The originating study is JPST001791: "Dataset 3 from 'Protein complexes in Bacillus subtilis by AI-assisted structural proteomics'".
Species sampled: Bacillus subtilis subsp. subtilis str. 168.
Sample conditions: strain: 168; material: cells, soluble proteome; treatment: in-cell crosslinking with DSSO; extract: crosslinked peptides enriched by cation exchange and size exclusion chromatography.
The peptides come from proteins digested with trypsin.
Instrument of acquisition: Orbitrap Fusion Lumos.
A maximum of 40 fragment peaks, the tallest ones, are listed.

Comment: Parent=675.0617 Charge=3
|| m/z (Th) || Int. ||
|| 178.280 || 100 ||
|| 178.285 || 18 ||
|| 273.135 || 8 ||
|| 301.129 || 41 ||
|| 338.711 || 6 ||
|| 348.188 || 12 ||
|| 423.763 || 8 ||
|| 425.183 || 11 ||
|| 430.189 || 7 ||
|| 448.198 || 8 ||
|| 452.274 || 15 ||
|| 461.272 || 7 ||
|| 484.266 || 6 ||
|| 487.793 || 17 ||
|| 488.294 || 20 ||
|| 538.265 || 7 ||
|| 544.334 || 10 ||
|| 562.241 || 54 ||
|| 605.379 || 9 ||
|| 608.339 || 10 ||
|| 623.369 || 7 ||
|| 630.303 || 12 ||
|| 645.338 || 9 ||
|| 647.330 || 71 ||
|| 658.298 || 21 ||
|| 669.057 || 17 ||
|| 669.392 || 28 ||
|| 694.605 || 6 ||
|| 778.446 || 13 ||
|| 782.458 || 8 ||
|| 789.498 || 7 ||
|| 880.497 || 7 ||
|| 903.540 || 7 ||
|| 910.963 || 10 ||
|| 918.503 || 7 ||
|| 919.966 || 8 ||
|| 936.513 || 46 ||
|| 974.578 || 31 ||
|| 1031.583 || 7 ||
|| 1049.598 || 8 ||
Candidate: HIQLIAIGGAIGTGLFLGSGK [0.99]
Mods: none
Theoretical neutral mass: 2022.1626 Da
Error: +0.3 ppm
Matched intensity: 41%
Cleavages seen: 11 of 20
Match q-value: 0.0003
Organism: Bacillus subtilis
Measured neutral mass: 2022.163 Da
Labelled peaks: 338.711 = b6^2, 348.188 = y4, 423.763 = b8^2, 452.274 = b9^2, 461.272 = y5, 487.793 = b10^2, 488.294 = b10^2+i, 544.334 = b11^2, 605.379 = b5, 608.339 = y6, 623.369 = b13^2, 669.057 = prec-18^3, 669.392 = prec-18^3+i, 778.446 = y8, 789.498 = b7, 903.540 = b9, 918.503 = y10-18, 936.513 = y10, 974.578 = b10, 1031.583 = y11-18, 1049.598 = y11